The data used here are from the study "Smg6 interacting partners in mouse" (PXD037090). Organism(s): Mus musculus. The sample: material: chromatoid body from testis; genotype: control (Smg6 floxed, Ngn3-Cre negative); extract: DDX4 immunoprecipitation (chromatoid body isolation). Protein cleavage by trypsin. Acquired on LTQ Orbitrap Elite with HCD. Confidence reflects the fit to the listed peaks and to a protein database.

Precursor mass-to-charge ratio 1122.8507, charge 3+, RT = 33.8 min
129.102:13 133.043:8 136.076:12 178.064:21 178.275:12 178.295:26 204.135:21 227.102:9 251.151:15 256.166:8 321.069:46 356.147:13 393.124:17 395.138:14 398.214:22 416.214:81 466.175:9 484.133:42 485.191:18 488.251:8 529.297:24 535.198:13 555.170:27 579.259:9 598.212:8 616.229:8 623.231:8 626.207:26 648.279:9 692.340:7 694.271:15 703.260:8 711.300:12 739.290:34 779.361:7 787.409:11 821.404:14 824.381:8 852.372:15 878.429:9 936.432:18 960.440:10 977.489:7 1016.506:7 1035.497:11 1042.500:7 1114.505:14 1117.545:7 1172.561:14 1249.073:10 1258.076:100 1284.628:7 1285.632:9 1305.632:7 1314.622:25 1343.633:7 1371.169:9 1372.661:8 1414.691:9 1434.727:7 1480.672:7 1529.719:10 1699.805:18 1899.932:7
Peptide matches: {"C[Carbamidomethyl]C[Carbamidomethyl]YAALLPEEEMSLGLDELHVDYELPDGK": "confident, 99%"}
Modifications: carbamidomethylation on C1 and carbamidomethylation on C2; Molecular formula: C146H224N34O51S3; Theoretical neutral mass: 3365.5142 Da; Error: +4.8 ppm; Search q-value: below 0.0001; Protein's organism: Mus musculus
Peak annotations:
ion	m/z
y1-H2O	129.102
a1	133.043
imm. Y	136.076
y2	204.135
PE internal	227.102
LH internal	251.151
AAL internal	256.166
b2	321.069
PEE internal	356.147
C[Carbamidomethyl]YA internal	395.138
y4	416.214
C[Carbamidomethyl]YAA internal	466.175
b3	484.133
PEEE internal	485.191
y5	529.297
b4	555.170
a5	598.212
PEEEM internal	616.229
b5	626.207
PEEEMS internal	703.260
a6	711.300
b6	739.290
y7	821.404
a7	824.381
b7	852.372
y8	936.432
y9	1035.497
y10	1172.561
y22-H2O++	1249.073
y22++	1258.076
y11	1285.632
y23++	1314.622
y24++	1371.169
y12	1414.691
y13	1529.719
y15	1699.805
y17	1899.932